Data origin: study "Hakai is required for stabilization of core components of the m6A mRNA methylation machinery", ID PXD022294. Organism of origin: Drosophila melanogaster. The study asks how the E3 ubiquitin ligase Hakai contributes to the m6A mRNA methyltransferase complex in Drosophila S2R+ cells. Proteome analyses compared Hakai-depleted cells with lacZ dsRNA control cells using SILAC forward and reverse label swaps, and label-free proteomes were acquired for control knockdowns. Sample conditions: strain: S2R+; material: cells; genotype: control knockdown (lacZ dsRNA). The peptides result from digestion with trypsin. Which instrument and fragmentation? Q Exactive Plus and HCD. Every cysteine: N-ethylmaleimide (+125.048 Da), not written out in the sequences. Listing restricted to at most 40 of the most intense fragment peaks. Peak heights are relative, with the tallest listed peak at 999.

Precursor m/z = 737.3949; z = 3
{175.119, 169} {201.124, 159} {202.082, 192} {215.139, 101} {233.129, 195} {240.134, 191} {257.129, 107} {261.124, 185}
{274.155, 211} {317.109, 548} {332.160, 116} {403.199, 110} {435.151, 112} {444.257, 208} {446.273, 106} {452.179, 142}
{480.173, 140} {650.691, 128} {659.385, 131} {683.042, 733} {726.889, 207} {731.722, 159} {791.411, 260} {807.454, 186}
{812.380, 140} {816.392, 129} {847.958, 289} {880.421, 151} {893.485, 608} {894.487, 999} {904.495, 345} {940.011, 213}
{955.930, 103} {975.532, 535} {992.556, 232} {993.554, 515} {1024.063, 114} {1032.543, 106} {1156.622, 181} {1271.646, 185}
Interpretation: YPAALLEHQIQVRPFNADK (0.90)
Mods: none | Calculated monoisotopic mass: 2209.1644 Da | Share of listed intensity explained: 40% | Backbone bonds with an ion: 8 of 18 | Taxon: Drosophila melanogaster | Observed mass: 2209.163 Da
Matched peaks: 726.889 = y(12)²⁺, 791.411 = y(13)²⁺, 847.958 = y(14)²⁺, 904.495 = y(15)²⁺, 940.011 = y(16)²⁺, 975.532 = y(17)²⁺, 650.691 = y(17)³⁺, 1024.063 = y(18)²⁺, 683.042 = y(18)³⁺, 261.124 = b(2), 332.160 = b(3), 403.199 = b(4), 1032.543 = b(18)²⁺, 233.129 = a(2), 731.722 = prec-NH3³⁺, 240.134 = PAA internal